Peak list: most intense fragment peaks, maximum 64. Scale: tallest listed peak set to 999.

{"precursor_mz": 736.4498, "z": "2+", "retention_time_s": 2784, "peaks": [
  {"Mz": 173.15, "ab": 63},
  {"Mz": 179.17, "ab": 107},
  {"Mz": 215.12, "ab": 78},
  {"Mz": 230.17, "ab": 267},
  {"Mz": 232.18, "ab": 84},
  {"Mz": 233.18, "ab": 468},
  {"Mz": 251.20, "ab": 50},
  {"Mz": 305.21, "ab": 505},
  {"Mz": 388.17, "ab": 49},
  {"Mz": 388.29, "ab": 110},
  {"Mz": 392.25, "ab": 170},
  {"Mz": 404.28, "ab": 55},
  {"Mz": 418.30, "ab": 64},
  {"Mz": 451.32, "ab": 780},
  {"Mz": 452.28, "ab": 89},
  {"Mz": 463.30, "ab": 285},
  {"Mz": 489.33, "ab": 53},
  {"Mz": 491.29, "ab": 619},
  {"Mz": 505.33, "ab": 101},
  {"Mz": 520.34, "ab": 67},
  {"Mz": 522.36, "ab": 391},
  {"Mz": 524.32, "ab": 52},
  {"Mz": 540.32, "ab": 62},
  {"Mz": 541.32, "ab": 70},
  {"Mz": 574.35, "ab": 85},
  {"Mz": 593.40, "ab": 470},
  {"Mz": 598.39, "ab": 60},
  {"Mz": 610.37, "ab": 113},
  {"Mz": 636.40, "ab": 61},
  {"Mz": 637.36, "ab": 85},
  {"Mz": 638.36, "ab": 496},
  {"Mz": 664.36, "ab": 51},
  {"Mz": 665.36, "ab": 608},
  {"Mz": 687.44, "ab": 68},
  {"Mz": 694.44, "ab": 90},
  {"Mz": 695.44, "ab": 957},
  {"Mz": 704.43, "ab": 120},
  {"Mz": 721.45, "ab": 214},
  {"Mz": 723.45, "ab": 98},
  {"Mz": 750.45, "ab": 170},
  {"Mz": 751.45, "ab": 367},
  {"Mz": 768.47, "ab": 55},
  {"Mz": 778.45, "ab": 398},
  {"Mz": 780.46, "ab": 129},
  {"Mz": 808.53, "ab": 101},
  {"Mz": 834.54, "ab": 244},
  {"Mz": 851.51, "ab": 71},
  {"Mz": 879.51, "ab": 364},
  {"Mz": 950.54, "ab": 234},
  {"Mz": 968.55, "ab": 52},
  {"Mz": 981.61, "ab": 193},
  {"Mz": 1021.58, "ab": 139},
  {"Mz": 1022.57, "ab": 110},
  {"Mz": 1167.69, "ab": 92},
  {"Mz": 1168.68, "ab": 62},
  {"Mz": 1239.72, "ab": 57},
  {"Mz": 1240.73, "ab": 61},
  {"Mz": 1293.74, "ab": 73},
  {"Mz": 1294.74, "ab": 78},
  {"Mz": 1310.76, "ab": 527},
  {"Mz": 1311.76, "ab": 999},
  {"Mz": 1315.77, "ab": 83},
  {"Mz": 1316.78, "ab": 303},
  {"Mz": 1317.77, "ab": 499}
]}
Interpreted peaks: 451.32 -> y1 | 522.36 -> y2 | 593.40 -> y3 | 721.45 -> y4 | 834.54 -> y5 | 981.61 -> y6 | 491.29 -> b1 | 638.36 -> b2 | 751.45 -> b3 | 879.51 -> b4 | 950.54 -> b5 | 1021.58 -> b6 | 505.33 -> y2-NH3 | 704.43 -> y4-NH3 | 463.30 -> a1 | 610.37 -> a2 | 723.45 -> a3 | 851.51 -> a4 | 305.21 -> tag ion
Match: [+304.2071]-WFLQAAK[+304.2071], 0.99
Matched intensity: 42%
Source protein: Glucose-6-phosphate isomerase (GPI, P06744)
Residues: 228-234
Protein's organism: Homo sapiens
Neutral mass: 1470.885 Da
Peptide ends: one end was not made by the enzyme
Residues whose order the peaks leave open: none

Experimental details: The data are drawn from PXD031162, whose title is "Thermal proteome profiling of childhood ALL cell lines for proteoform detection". The sample originates from Homo sapiens. Sample conditions: material: cells; health: childhood B cell precursor acute lymphoblastic leukemia; extract: soluble protein after heat treatment; fraction: 56. Enzyme: trypsin. The fragmentation method was HCD, and the measurements were made on Q Exactive HF.